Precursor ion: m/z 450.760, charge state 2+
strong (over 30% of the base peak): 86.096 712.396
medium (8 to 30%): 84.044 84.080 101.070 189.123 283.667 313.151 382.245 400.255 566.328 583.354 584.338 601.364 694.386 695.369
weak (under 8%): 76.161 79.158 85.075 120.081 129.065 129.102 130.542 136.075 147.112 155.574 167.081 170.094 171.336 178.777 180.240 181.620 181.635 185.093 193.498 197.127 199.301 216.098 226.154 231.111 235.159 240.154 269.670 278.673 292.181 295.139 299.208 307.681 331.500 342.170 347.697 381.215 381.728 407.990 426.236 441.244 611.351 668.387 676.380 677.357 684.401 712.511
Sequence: KGLTPSQIG, 0.95
Chemical formula: C39H69N11O13
Share of listed intensity explained: 75%
Cleavages seen: 4 of 8
Measured neutral mass: 899.505 Da
Peaks accounted for:
m/z 189.123: y2
m/z 299.208: b3
m/z 400.255: b4
m/z 584.338: b6
m/z 712.396: b7
m/z 382.245: b4-H2O
m/z 240.154: b5-H2O^2+
m/z 566.328: b6-H2O
m/z 283.667: b6-H2O^2+
m/z 694.386: b7-H2O
m/z 695.369: b7-NH3
m/z 347.697: b7-H2O^2+
m/z 684.401: a7
m/z 167.081: int PS-H2O
m/z 185.093: int PS
m/z 216.098: int SQ
m/z 295.139: int PSQ-H2O
m/z 313.151: int PSQ
m/z 426.236: int PSQI
m/z 84.044: immonium Q-NH3
m/z 84.080: immonium K-NH3
m/z 86.096: immonium L/I
m/z 101.070: immonium Q

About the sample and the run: The material is from Arabidopsis thaliana. Digestion enzyme: trypsin. Precursors were fragmented using HCD; instrument: Orbitrap Fusion.